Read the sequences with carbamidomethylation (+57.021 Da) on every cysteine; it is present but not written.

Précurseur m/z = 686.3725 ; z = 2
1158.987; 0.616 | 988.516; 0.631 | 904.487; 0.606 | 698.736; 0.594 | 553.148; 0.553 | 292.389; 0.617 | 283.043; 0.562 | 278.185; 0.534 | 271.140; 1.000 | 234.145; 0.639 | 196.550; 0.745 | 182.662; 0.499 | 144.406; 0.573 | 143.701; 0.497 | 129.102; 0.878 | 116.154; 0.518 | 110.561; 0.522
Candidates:
1. NGVISWLRPDSK (prob. 0.90)
Modified residues: none
Formula: C61H98N18O18
Calculated monoisotopic mass: 1370.7306 Da
Precursor mass error: -0.1 ppm
Intensity explained: 30%
Backbone bonds with an ion: 3 of 11
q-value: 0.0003
Protein match: S-adenosylmethionine synthase (MAT1A, A0A671YP32)
Protein positions: 170-181
Measured neutral mass: 1370.730 Da
Stretches of unproven order: N1-V3, S5-D10, S11-K12
What each peak is: 271.140 b3, 129.102 y1-H2O, 234.145 y2, 988.516 y8

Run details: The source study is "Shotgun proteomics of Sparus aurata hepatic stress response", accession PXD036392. The sample material stems from Sparus aurata. The sample: material: liver; trial: hypoxia; time: 48 h. Cleaved with trypsin. For these measurements the instrument was Q Exactive.